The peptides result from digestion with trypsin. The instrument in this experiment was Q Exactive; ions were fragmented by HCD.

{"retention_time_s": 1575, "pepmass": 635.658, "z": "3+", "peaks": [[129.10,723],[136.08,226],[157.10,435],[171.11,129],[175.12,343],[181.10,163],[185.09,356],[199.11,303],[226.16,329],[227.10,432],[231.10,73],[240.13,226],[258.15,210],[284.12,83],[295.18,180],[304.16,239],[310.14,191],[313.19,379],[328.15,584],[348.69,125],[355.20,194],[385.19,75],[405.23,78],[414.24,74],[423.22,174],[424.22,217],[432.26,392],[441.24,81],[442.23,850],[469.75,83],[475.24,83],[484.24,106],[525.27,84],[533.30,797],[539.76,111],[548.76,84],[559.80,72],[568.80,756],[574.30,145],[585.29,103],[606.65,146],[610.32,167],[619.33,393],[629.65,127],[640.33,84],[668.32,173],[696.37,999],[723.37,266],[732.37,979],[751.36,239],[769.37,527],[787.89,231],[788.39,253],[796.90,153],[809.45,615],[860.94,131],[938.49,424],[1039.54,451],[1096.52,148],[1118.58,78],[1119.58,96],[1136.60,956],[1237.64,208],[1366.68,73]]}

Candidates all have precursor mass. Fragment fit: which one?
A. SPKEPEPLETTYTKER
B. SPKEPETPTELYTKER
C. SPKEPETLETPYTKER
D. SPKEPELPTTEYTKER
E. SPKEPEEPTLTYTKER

SPKEPETPTELYTKER, choice B.

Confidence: 0.99
Explained peaks: 136.08 [Imm-Y]; 157.10 [b3²⁺]; 171.11 [int. TP-CO]; 175.12 [y1]; 181.10 [int. TP-H2O]; 185.09 [b2]; 199.11 [int. TP]; 226.16 [int. PK]; 227.10 [int. EP]; 231.10 [int. ET]; 240.13 [int. KE-H2O]; 258.15 [int. KE]; 295.18 [b3-H2O]; 304.16 [y2]; 310.14 [int. PET-H2O]; 313.19 [b3]; 328.15 [int. PET]; 348.69 [y5²⁺]; 355.20 [int. PKE]; 385.19 [b7²⁺]; 405.23 [y6²⁺]; 414.24 [a4]; 424.22 [b4-H2O]; 432.26 [y3]; 441.24 [int. PTEL]; 442.23 [b4]; 469.75 [y7²⁺]; 475.24 [b9-H2O²⁺]; 484.24 [b9²⁺]; 533.30 [y4]; 539.76 [b10-H2O²⁺]; 548.76 [b10²⁺]; 559.80 [y9-H2O²⁺]; 568.80 [y9²⁺]; 574.30 [y14³⁺]; 606.65 [y15³⁺]; 610.32 [y10-H2O²⁺]; 619.33 [y10²⁺]; 629.65 [precursor-H2O³⁺]; 640.33 [a6]; 668.32 [b6]; 696.37 [y5]; 723.37 [y12-H2O²⁺]; 732.37 [y12²⁺]; 751.36 [b7-H2O]; 769.37 [b7]; 787.89 [y13-H2O²⁺]; 788.39 [y13-H2O²⁺+i]; 796.90 [y13²⁺]; 809.45 [y6]; 860.94 [y14²⁺]; 938.49 [y7]; 1039.54 [y8]; 1096.52 [b10]; 1118.58 [y9-H2O]; 1119.58 [y9-H2O+i]; 1136.60 [y9]; 1237.64 [y10]; 1366.68 [y11]